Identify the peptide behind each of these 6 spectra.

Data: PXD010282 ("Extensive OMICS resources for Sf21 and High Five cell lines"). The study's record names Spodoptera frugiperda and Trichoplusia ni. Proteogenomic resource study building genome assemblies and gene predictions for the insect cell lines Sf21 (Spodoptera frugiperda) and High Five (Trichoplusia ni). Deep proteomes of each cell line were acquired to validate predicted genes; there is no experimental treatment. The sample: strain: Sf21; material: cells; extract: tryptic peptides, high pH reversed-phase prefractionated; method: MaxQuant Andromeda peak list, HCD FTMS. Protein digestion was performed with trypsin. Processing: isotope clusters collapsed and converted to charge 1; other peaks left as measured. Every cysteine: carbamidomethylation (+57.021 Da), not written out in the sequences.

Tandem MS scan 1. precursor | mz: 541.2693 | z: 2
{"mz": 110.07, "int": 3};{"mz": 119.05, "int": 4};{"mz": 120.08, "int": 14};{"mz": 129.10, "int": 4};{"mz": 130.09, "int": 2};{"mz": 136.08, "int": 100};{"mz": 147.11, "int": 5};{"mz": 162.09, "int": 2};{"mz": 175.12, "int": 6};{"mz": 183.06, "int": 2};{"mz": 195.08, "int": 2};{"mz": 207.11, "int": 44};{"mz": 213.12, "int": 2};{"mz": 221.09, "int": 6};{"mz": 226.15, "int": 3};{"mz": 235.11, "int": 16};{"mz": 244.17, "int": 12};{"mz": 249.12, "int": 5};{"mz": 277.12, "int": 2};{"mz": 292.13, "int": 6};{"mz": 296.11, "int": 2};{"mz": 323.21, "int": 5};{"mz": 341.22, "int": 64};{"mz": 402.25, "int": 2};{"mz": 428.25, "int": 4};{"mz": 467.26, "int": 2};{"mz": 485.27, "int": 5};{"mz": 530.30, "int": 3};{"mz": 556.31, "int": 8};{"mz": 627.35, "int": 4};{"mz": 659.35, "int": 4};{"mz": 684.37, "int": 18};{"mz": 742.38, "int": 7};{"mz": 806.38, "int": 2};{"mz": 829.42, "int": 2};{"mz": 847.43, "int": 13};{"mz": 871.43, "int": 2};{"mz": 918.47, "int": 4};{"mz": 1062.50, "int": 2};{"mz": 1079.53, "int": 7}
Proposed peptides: {"YAYGAAGSPPK": "high"}
Modifications: none
Observed mass: 1080.524 Da
Residues the ladder does not order: none
Peak annotations: 129.10 -> y1-H2O; 130.09 -> y1-NH3; 136.08 -> imm. Y; 147.11 -> y1; 207.11 -> a2; 221.09 -> int. YG; 226.15 -> y2-H2O; 235.11 -> b2; 244.17 -> y2; 292.13 -> int. AYG; 323.21 -> y3-H2O; 341.22 -> y3; 428.25 -> y4; 467.26 -> y5-H2O; 485.27 -> y5; 556.31 -> y6; 627.35 -> y7; 684.37 -> y8; 829.42 -> y9-H2O; 847.43 -> y9; 918.47 -> y10

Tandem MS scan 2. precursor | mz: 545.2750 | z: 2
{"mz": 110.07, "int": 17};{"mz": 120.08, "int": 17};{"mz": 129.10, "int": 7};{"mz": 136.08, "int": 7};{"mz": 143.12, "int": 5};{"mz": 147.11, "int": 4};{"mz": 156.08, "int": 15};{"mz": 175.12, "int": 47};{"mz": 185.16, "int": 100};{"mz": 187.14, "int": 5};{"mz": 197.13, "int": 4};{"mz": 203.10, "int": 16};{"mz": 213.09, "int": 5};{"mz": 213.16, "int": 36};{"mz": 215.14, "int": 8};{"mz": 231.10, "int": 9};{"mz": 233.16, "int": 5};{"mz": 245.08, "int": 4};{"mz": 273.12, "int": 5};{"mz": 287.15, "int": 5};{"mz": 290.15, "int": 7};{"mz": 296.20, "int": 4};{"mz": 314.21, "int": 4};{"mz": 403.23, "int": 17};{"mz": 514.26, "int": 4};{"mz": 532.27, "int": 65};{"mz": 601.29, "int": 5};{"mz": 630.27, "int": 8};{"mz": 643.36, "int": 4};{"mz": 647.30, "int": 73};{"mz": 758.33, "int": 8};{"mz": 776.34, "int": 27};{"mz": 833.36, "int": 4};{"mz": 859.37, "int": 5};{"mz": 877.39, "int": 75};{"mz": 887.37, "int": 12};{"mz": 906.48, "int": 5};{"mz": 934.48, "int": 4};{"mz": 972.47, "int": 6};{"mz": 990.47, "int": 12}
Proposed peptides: {"VLTEN[Deamidated]EIDR": "high"}
Modifications: deamidation on N5
Observed mass: 1088.535 Da
Residues the ladder does not order: none
Peak annotations: 175.12 -> y1; 185.16 -> a2; 187.14 -> int. LT-CO; 197.13 -> int. LT-H2O; 203.10 -> int. TE-CO; 213.09 -> int. TE-H2O; 213.16 -> b2; 215.14 -> int. LT; 231.10 -> int. TE; 245.08 -> int. EN[Deamidated]; 273.12 -> y2-NH3; 290.15 -> y2; 296.20 -> b3-H2O; 314.21 -> b3; 403.23 -> y3; 514.26 -> y4-H2O; 532.27 -> y4; 630.27 -> y5-NH3; 647.30 -> y5; 758.33 -> y6-H2O; 776.34 -> y6; 859.37 -> y7-H2O; 877.39 -> y7; 972.47 -> y8-H2O; 990.47 -> y8

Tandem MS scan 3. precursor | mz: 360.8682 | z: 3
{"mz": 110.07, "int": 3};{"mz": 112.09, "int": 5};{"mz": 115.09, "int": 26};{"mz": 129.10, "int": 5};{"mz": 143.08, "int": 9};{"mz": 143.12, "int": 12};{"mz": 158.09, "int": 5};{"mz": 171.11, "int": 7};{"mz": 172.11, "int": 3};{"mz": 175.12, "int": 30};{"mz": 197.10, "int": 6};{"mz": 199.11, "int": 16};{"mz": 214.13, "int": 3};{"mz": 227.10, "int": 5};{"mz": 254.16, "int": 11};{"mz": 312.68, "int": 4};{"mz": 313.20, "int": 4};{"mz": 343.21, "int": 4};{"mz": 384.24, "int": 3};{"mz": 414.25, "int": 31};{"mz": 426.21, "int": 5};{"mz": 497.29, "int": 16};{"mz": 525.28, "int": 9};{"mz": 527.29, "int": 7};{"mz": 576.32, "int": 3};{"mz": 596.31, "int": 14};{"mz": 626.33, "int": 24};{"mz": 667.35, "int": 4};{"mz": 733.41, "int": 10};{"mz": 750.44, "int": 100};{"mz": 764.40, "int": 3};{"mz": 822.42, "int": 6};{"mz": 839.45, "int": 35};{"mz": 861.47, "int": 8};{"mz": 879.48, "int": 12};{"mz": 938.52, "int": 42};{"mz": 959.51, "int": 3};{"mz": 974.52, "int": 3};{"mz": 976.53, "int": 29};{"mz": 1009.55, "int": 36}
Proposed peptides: {"TPEPRPPQR at M+3": "high"}
Modifications: none
Observed mass: 1079.583 Da (M+3 peak)
Residues the ladder does not order: P4-R5, P6-Q8
Peak annotations: 112.09 -> imm. R-NH3; 158.09 -> y1-NH3; 171.11 -> a2; 175.12 -> y1; 199.11 -> b2; 227.10 -> int. PE; 254.16 -> int. PR; 497.29 -> y4; 576.32 -> int. PRPPQ; 733.41 -> y6-NH3; 750.44 -> y6; 861.47 -> y7-H2O; 879.48 -> y7; 959.51 -> y8-NH3; 976.53 -> y8

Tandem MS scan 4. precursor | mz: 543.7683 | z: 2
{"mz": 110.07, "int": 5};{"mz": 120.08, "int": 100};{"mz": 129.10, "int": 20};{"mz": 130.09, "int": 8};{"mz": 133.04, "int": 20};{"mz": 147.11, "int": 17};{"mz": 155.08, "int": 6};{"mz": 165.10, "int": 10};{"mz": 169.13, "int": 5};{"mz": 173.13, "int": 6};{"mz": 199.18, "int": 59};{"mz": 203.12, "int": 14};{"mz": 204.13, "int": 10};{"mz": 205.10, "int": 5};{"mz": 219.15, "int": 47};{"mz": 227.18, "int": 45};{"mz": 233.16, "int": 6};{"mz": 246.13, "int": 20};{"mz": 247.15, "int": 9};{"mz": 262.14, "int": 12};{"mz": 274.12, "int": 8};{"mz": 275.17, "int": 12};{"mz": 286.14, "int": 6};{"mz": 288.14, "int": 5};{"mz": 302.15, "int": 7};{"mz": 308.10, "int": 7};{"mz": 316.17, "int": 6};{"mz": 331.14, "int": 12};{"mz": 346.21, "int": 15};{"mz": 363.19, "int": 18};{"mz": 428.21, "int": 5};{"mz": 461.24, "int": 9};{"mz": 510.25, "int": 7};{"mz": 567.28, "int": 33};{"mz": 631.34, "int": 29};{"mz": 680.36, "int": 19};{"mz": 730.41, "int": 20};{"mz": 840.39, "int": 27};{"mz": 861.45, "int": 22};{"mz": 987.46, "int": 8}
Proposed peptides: {"VFCIGFTN[Deamidated]K": "high"}
Modifications: deamidation on N8
Observed mass: 1085.522 Da
Residues the ladder does not order: none
Peak annotations: 120.08 -> imm. F; 129.10 -> y1-H2O; 130.09 -> y1-NH3; 133.04 -> imm. C(cam); 147.11 -> y1; 205.10 -> int. GF; 219.15 -> a2; 246.13 -> int. CI-CO; 247.15 -> b2; 262.14 -> y2; 274.12 -> int. CI; 308.10 -> int. FC; 331.14 -> int. CIG; 363.19 -> y3; 510.25 -> y4; 567.28 -> y5; 680.36 -> y6; 840.39 -> y7; 987.46 -> y8

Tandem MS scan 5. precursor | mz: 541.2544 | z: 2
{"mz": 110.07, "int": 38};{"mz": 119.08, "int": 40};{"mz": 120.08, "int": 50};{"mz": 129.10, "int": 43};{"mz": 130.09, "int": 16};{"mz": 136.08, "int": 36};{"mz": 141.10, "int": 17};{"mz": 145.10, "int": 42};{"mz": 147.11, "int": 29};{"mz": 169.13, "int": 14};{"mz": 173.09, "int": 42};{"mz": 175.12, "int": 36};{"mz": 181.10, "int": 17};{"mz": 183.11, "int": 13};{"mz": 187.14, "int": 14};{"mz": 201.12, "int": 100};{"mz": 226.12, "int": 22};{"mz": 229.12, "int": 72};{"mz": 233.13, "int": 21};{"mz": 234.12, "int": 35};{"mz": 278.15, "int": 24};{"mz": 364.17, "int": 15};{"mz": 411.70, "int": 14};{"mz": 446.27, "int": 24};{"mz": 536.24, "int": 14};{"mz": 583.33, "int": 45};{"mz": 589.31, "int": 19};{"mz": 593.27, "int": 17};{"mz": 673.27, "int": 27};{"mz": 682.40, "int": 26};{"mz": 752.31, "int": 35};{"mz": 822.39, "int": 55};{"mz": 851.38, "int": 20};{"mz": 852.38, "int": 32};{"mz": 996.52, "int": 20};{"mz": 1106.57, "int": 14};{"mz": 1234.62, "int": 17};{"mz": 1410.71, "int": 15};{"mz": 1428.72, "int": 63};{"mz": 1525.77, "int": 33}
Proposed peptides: {"VEVSEEEMK at M+2": "high"}
Modifications: none
Observed mass: 1080.494 Da (M+2 peak)
Residues the ladder does not order: V1-E2, S4-E5
Peak annotations: 129.10 -> y1-H2O; 130.09 -> y1-NH3; 147.11 -> y1; 201.12 -> a2; 229.12 -> b2; 278.15 -> y2; 536.24 -> y4; 752.31 -> y6; 851.38 -> y7; 852.38 -> y7 M+1

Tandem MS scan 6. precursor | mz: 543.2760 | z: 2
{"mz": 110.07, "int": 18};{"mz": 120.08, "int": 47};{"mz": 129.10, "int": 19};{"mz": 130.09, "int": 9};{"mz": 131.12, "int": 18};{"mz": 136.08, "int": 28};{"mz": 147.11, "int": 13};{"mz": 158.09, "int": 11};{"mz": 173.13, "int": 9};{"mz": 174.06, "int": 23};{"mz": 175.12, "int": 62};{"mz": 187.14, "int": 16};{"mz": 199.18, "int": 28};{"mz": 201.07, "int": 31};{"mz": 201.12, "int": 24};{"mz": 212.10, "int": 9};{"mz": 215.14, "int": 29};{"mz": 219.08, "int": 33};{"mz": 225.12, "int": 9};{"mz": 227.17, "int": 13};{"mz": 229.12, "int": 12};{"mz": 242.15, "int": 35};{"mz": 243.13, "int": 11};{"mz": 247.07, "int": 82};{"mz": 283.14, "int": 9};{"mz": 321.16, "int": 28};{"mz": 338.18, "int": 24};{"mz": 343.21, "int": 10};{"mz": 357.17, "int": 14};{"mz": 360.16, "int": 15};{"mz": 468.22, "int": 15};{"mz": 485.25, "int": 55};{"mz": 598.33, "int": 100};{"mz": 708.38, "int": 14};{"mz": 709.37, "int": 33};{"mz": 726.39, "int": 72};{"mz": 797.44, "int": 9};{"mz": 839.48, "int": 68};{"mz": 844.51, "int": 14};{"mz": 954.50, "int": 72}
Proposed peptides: {"MDLQLFYR": "high"}
Modifications: none
Observed mass: 1084.537 Da
Residues the ladder does not order: none
Peak annotations: 120.08 -> imm. F; 136.08 -> imm. Y; 158.09 -> y1-NH3; 175.12 -> y1; 201.12 -> int. DL-CO; 219.08 -> a2; 229.12 -> int. DL; 242.15 -> int. LQ; 247.07 -> b2; 321.16 -> y2-NH3; 338.18 -> y2; 357.17 -> int. DLQ; 360.16 -> b3; 468.22 -> y3-NH3; 485.25 -> y3; 598.33 -> y4; 709.37 -> y5-NH3; 726.39 -> y5; 839.48 -> y6; 954.50 -> y7